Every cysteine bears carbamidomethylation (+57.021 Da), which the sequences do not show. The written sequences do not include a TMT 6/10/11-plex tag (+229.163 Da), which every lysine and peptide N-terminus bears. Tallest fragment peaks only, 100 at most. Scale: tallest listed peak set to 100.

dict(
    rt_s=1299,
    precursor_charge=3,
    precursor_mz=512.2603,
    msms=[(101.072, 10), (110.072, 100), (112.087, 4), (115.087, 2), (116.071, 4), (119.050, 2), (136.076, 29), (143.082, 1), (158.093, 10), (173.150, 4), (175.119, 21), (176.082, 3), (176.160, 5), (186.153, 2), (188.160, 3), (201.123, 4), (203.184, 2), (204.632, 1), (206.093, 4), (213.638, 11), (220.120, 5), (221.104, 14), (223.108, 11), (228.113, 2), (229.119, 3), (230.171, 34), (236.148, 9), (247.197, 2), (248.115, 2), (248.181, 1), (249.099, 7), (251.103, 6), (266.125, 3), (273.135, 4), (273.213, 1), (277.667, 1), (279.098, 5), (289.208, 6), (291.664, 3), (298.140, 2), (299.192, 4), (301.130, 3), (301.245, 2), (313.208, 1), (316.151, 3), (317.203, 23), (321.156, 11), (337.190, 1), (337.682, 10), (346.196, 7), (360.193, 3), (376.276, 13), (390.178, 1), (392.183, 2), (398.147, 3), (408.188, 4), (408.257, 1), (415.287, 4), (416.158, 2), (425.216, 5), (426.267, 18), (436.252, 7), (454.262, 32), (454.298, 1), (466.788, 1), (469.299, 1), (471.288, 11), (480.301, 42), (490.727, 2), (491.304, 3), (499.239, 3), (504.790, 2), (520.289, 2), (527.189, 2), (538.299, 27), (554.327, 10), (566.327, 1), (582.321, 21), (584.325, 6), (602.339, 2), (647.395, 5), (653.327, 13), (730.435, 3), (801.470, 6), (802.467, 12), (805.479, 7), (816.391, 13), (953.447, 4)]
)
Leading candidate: SHQHYDLSYR
Estimated probability: 0.99
Also possible: -
Chemical formula: C65[13C]4H100N19[15N]O20; Matched intensity: 66%; Cleavages seen: 8 of 9; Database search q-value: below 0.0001; From protein: Myomesin-1 (Myom1, Q62234); Protein positions: 9-18; Measured neutral mass: 1533.759 Da
Labelled peaks: 101.072: immonium Q; 110.072: immonium H; 112.087: immonium R-NH3; 136.076: immonium Y; 158.093: y1-NH3; 175.119: y1; 201.123: internal LS; 223.108: internal SY-CO; 229.119: internal DL; 230.171: whole tag; 251.103: internal SY; 266.125: internal HQ; 273.135: internal HY-CO; 279.098: internal YD; 289.208: a1; 291.664: b3(2+); 298.140: internal DLS-H2O; 301.130: internal HY; 316.151: internal DLS; 317.203: b1; 321.156: y2-NH3; 360.193: b4(2+); 392.183: internal YDL; 408.188: y3-NH3; 416.158: internal HYD; 425.216: y3; 426.267: a2; 436.252: b2-H2O; 454.262: b2; 490.727: b6-NH3(2+); 499.239: b6(2+); 520.289: y4-H2O; 538.299: y4; 554.327: a3; 582.321: b3; 653.327: y5; 816.391: y6; 953.447: y7

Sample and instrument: Sampled organism(s): Mus musculus. Recorded for this sample: material: skeletal muscle. Protein cleavage by trypsin. Measured on Q Exactive HF.